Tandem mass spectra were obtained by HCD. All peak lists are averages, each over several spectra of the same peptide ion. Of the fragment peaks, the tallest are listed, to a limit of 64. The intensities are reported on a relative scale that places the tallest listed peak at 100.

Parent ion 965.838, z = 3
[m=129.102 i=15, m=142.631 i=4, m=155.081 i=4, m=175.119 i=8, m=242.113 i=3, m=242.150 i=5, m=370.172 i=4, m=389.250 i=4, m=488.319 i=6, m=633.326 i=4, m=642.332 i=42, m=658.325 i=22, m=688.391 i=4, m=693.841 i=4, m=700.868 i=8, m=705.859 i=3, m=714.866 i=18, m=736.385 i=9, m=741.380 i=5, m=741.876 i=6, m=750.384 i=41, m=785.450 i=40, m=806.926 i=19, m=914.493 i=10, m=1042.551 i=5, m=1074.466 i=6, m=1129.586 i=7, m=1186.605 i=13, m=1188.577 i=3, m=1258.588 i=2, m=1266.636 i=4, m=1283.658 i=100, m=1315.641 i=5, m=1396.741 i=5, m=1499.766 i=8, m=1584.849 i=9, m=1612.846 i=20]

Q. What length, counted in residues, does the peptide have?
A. A total of 27 residues.

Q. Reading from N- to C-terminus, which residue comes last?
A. R, arginine.

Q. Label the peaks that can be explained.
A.
175.119 → y1
389.250 → y3
488.319 → y4
688.391 → y6
785.450 → y7
914.493 → y8
1042.551 → y9
1186.605 → y11
1283.658 → y12
642.332 → y12++
1396.741 → y13
1129.586 → b10
1315.641 → b12
658.325 → b12++
714.866 → b13++
1499.766 → b14
750.384 → b14++
1612.846 → b15
806.926 → b15++
1266.636 → y12-NH3
633.326 → y12-H2O++
705.859 → b13-H2O++
741.380 → b14-H2O++
741.876 → b14-NH3++
1584.849 → a15
155.081 → PG internal
242.113 → PGS internal
370.172 → PGSQ internal

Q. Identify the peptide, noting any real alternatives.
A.
  KLGNTRPC[+57.0215]TTADLALPGSQEPAEVTLR (0.99)

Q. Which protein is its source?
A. Anaerobic glycerol-3-phosphate dehydrogenase subunit A (glpA, P0A9C0), residues 372 to 398.

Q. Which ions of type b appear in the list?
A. b10, b12, b13, b14 and b15.

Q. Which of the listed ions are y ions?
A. y1, y3, y4, y6, y7, y8, y9, y11, y12 and y13.

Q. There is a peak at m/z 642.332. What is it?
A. The ion y12++ accounts for m/z 642.332: the last 12 residues (PGSQEPAEVTLR), charge 2+.